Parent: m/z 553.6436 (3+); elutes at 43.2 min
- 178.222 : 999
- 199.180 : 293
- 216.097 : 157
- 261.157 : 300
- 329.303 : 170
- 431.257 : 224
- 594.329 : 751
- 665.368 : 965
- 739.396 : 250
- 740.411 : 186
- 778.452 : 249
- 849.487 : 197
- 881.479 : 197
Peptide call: IINEPTAAAIAYGLNK (prob. 90%)
PTMs: none
Molecular formula: C75H123N19O23
Calculated monoisotopic mass: 1657.9039 Da
Mass error: +3.0 ppm
Matched intensity: 69%
Measured neutral mass: 1657.909 Da
Residues whose order the peaks leave open: I1-A7, G13-L14, N15-K16
Ions assigned: 199.180: a2, 261.157: y2, 431.257: y4, 594.329: y5, 665.368: y6, 739.396: b7, 778.452: y7, 849.487: y8, 881.479: b9

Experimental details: Organism: Pyropia haitanensis. Sample details: material: thalli; treatment: hydrated (control). Protein digestion was performed with trypsin. Acquisition: HCD on Orbitrap Fusion Lumos.